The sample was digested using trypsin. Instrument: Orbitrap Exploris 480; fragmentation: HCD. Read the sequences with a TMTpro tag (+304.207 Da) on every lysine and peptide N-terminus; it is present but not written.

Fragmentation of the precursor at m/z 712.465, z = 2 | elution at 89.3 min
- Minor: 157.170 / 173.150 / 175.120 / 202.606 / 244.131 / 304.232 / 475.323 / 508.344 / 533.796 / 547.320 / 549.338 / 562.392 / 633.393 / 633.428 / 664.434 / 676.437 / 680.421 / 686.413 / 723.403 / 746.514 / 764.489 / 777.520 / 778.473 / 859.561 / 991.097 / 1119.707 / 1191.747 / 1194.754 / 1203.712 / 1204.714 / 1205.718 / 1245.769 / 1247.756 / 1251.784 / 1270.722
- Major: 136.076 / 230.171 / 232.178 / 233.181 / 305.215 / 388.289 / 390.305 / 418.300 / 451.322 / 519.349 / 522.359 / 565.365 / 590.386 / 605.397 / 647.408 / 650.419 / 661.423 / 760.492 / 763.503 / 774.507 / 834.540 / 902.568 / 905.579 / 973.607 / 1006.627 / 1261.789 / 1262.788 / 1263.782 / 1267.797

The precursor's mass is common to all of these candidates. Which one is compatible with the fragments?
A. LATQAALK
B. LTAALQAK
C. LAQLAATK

The answer is B, LTAALQAK.

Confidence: 0.99
Annotation: 451.322 y1 | 522.359 y2 | 650.419 y3 | 763.503 y4 | 834.540 y5 | 905.579 y6 | 1006.627 y7 | 418.300 b1 | 519.349 b2 | 590.386 b3 | 661.423 b4 | 774.507 b5 | 902.568 b6 | 973.607 b7 | 633.393 y3-NH3 | 390.305 a1 | 562.392 a3 | 633.428 a4 | 746.514 a5 | 244.131 internal TAA | 305.215 whole tag